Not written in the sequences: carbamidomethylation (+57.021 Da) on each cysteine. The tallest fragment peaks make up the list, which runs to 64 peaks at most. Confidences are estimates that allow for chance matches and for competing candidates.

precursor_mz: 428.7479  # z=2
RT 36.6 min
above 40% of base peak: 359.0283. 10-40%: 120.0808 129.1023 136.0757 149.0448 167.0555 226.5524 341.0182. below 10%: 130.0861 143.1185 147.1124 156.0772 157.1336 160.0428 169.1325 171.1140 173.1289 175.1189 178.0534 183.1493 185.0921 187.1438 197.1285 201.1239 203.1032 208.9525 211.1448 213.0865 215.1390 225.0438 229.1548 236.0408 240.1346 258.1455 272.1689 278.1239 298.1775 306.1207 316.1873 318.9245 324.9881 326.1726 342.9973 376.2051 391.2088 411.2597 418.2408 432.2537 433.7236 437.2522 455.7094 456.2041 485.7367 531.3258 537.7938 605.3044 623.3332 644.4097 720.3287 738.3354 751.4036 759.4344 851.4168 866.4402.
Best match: PDILKDR
Conf.: moderate, 70%
Alternatives: something else, very low, 30%
Measured neutral mass: 855.481 Da
Annotated peaks:
175.12,y1
418.24,y3
531.33,y4
644.41,y5
759.43,y6
213.09,b2
326.17,b3
185.09,a2
298.18,a3

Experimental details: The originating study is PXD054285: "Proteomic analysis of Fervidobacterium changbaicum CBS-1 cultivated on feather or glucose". The sample material stems from Fervidobacterium changbaicum. The digesting enzyme was trypsin. Data acquired on Orbitrap Exploris 480.